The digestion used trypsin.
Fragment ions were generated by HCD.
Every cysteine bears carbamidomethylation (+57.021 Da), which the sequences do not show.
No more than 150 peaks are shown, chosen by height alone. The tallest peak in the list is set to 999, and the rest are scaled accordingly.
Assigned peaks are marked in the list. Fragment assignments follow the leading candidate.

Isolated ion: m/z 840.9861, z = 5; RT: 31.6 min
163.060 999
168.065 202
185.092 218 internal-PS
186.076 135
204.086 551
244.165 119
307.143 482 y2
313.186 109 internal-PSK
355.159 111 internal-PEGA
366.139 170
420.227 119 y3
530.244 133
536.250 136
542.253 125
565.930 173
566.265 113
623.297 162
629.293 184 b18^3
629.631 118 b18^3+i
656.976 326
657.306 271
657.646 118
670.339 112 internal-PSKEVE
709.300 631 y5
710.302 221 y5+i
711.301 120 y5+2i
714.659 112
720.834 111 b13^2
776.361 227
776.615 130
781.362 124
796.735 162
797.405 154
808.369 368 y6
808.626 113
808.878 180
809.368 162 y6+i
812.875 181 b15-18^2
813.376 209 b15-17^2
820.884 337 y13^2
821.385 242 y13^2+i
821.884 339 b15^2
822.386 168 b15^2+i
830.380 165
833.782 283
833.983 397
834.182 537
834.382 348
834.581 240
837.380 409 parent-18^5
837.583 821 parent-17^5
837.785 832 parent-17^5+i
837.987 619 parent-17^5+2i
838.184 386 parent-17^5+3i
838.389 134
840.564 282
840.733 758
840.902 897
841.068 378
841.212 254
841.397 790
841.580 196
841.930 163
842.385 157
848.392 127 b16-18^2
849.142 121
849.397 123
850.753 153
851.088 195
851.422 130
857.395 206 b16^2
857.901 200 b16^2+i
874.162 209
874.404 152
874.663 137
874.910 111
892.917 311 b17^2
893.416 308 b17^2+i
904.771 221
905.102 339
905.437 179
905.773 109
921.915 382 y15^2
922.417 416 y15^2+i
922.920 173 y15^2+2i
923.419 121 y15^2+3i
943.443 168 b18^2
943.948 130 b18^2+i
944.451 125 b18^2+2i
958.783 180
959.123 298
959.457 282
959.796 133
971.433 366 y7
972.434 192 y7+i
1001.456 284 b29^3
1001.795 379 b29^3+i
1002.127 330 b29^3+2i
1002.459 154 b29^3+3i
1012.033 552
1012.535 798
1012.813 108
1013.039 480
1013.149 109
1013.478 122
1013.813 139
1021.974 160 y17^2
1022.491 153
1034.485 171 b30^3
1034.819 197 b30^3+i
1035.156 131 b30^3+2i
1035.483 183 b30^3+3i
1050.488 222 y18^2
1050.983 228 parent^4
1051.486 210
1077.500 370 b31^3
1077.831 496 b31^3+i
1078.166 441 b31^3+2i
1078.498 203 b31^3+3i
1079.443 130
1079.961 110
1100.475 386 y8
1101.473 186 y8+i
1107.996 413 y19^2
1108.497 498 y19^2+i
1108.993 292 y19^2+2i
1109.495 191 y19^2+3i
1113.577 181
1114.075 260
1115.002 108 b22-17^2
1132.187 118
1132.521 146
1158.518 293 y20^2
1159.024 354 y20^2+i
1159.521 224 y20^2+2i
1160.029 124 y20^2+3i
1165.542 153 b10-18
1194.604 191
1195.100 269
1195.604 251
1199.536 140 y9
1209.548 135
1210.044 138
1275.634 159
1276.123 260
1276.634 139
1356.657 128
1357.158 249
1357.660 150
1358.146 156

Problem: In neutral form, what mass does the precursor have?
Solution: Neutral mass = 5 × (m/z − 1.00728) = 4199.894 Da.

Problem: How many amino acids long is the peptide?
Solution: Its length is 38 residues.

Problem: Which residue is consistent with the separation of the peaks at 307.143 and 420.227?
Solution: The separation is 113.084, consistent with leucine or isoleucine (L/I) at residue mass 113.084.

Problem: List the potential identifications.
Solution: EEGKQQEKPEGAETTAATTN[Deamidated]GSLSDPSKEVEYVCELCK (almost certain, 98%)

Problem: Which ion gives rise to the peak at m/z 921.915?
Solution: The signal at m/z 921.915 corresponds to y15^2, namely the last 15 residues (SDPSKEVEYVCELCK), charge 2+.

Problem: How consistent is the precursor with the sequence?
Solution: The calculated m/z comes out at 840.9872, for an error of -1.4 ppm.